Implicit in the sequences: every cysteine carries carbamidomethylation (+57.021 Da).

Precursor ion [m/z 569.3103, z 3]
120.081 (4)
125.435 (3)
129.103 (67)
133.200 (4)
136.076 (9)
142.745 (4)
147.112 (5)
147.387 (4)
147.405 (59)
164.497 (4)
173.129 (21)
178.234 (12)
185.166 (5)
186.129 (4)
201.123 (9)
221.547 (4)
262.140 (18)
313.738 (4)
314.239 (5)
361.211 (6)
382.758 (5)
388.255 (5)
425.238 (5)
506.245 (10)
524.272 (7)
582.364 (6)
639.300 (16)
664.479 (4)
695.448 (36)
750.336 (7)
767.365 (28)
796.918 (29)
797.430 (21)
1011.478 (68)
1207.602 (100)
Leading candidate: ISGLKPVPFQDYVDK - 99%
PTMs: none; Precursor mass error: +0.2 ppm; Explained intensity: 73%; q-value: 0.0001; Protein match: Syndetin-like (LOC113492309, A0A7E5VBA1); Protein positions: 829-843; Order taken from the database: G3-K5, P6-V7, P8-F9
Assigned peaks:
- Imm-F, 120.081
- y1-18, 129.103
- Imm-Y, 136.076
- y1, 147.112
- a2, 173.129
- b2, 201.123
- y2, 262.140
- y3, 361.211
- y8^2, 506.245
- y4, 524.272
- y5, 639.300
- b7, 695.448
- y6-17, 750.336
- y6, 767.365
- y14^2, 796.918
- y8, 1011.478
- y10, 1207.602

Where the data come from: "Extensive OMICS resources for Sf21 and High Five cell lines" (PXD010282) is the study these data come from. The study's record names Spodoptera frugiperda and Trichoplusia ni. Proteolytic enzyme: trypsin. Fragment m/z values are singly charged equivalents where a charge could be assigned, and as recorded otherwise.